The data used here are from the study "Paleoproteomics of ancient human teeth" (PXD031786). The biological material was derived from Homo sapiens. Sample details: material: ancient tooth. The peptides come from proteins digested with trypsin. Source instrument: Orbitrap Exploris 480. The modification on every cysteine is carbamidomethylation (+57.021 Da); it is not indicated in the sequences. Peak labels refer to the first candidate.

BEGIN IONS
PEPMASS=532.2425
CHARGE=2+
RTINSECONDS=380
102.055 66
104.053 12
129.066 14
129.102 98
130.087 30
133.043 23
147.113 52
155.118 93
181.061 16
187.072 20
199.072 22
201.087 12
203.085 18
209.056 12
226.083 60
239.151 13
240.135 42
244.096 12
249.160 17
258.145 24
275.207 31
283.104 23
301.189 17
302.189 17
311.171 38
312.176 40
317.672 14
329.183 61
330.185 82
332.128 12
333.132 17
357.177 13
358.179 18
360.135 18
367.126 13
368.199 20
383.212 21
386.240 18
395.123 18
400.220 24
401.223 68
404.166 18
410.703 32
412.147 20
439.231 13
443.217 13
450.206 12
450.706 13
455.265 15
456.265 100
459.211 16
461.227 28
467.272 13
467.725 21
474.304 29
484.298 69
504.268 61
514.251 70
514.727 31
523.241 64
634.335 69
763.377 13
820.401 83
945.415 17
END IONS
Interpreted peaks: 102.06 a1, 129.10 y1-H2O, 130.09 y1-NH3, 133.04 C(cam) immonium, 147.11 y1, 226.08 b2-H2O, 244.10 b2, 275.21 y2, 283.10 b3-H2O, 317.67 y5(2+), 360.14 internal CAQ, 386.24 y3-NH3, 410.70 y7(2+), 412.15 b4-H2O, 459.21 y8-NH3(2+), 467.73 y8(2+), 474.30 y4, 523.24 precursor-H2O(2+), 634.34 y5, 763.38 y6, 820.40 y7
Proposed peptides:
1. ENGECAQKK | 99%
Modified residues: only the fixed ones; Chemical formula: C41H70N14O17S; Calculated monoisotopic mass: 1062.4764 Da; Precursor mass error: -5.6 ppm; Intensity explained: 38%; Cleavages seen: 7 of 8; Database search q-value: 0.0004; Measured neutral mass: 1062.470 Da; Order taken from the database: A6-Q7